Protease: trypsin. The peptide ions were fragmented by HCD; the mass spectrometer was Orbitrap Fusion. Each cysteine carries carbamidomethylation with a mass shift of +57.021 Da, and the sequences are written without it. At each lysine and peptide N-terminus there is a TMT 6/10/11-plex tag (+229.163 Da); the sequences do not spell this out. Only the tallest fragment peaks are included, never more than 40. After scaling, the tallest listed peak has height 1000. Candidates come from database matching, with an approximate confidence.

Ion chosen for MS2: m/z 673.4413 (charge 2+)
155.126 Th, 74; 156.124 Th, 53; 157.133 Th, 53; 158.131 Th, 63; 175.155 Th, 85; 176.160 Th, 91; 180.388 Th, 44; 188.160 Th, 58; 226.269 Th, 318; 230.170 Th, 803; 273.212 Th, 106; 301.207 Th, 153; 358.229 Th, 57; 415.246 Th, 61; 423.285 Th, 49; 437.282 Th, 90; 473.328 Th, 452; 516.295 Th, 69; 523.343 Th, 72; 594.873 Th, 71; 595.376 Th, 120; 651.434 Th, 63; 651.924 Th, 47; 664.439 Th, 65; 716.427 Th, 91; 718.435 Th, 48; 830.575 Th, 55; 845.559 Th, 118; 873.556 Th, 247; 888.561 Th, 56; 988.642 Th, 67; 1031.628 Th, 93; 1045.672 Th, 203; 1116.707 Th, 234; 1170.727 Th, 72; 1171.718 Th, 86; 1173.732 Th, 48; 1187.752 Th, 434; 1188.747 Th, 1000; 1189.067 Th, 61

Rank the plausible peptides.
AGGTKPK, 0.98

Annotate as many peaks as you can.
230.170 (cleaved tag) | 273.212 (a1) | 301.207 (b1) | 358.229 (b2) | 415.246 (b3) | 437.282 (b5++) | 473.328 (y2) | 516.295 (b4) | 523.343 (y6++) | 664.439 (precursor-H2O++) | 830.575 (y3) | 845.559 (a5) | 873.556 (b5) | 988.642 (y5) | 1045.672 (y6)

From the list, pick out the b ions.
b1, b2, b3, b4 and b5.

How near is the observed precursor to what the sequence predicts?
Theoretical m/z = 673.4422, thus error = -1.3 ppm.

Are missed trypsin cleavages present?
Zero missed sites.